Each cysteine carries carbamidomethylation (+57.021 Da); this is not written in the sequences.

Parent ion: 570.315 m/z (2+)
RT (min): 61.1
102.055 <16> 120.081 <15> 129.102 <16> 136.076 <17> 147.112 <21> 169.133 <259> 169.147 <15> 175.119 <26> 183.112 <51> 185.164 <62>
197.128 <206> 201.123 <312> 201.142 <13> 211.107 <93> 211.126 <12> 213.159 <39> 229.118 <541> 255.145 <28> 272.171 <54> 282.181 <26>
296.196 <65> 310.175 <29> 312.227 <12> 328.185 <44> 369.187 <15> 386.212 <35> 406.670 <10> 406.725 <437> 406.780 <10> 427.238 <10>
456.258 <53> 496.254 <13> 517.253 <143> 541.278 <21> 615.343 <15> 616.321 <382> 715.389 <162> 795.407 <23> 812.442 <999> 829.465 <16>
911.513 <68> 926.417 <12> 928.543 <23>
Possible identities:
1) EVVPVVMNPR: near certain
Modifications: none
Monoisotopic mass: 1138.6169 Da
Explained intensity: 90%
Cleavages seen: 8 of 9
Observed mass: 1138.615 Da
Marked peaks:
102.055 <16>[a1] 120.081 <15>[unknown] 129.102 <16>[unknown] 136.076 <17>[unknown] 147.112 <21>[unknown] 169.133 <259>[internal-VP-CO] 169.147 <15>[unknown] 175.119 <26>[y1] 183.112 <51>[unknown] 185.164 <62>[unknown]
197.128 <206>[internal-VP] 201.123 <312>[a2] 201.142 <13>[unknown] 211.107 <93>[b2-H2O] 211.126 <12>[unknown] 213.159 <39>[unknown] 229.118 <541>[b2] 255.145 <28>[y2-NH3] 272.171 <54>[y2] 282.181 <26>[unknown]
296.196 <65>[internal-VVP] 310.175 <29>[b3-H2O] 312.227 <12>[unknown] 328.185 <44>[b3] 369.187 <15>[y3-NH3] 386.212 <35>[y3] 406.670 <10>[unknown] 406.725 <437>[y7++] 406.780 <10>[unknown] 427.238 <10>[internal-PVVM]
456.258 <53>[y8++] 496.254 <13>[unknown] 517.253 <143>[y4] 541.278 <21>[internal-PVVMN] 615.343 <15>[unknown] 616.321 <382>[y5] 715.389 <162>[y6] 795.407 <23>[unknown] 812.442 <999>[y7] 829.465 <16>[unknown]
911.513 <68>[y8] 926.417 <12>[unknown] 928.543 <23>[unknown]

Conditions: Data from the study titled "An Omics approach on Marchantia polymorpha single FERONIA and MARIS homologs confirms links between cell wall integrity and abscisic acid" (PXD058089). The sample derives from Marchantia polymorpha. The sample: run type: fraction series; material: thallus with rhizoids; pooled conditions: Tak-1, Tak-2, Mpfer-1, Mpmri-1; extract: strong cation exchange fractionation; fraction: SCX fraction 5. Cleavage enzyme: trypsin. Acquisition details: instrument Q Exactive Plus, fragmentation HCD.